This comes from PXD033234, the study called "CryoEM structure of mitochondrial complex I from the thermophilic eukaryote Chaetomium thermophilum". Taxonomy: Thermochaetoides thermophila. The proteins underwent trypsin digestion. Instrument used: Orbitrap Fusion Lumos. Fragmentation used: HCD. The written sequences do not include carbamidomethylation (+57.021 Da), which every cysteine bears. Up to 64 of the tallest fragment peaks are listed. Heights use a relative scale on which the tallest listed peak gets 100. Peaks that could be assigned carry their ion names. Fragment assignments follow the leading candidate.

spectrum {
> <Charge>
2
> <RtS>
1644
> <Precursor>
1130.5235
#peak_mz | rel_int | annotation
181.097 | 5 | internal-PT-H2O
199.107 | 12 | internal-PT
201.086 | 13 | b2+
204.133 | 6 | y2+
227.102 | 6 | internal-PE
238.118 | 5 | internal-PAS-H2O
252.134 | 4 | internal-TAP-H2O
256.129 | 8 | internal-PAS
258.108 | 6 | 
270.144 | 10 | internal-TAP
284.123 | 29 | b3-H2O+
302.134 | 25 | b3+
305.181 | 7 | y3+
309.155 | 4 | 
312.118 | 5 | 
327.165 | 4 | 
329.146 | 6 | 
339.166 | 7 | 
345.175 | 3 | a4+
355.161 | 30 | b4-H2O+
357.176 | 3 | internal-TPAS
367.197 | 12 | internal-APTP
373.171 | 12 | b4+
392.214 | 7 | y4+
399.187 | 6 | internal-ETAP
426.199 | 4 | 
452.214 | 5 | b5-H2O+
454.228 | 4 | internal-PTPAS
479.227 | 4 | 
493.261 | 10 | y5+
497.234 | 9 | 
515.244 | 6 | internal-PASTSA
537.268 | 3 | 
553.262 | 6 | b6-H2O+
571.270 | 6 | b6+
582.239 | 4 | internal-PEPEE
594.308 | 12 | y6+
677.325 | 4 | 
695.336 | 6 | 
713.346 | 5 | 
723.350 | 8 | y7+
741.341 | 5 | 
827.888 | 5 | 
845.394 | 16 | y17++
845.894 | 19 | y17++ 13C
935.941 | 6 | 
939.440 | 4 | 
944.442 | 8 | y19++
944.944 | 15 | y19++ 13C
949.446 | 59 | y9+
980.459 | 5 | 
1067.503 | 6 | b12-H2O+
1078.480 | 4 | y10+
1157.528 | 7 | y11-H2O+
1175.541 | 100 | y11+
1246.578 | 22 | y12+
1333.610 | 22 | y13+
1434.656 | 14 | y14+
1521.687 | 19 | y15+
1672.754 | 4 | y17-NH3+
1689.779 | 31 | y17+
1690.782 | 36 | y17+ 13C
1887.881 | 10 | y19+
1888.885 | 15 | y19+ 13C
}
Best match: AETAPTPASTSAPEPEETTSTGK (near certain, 99%)
Modifications: none
Cleavages seen: 17 of 22
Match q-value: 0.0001
Protein: Dihydrolipoyllysine-residue acetyltransferase component of pyruvate dehydrogenase complex, mitochondrial (CTHT_0032020, G0S4X6)
Protein positions: 145-167
Stretches of unproven order: A1-E2, P5-T6, P7-A8, P15-E16, G22-K23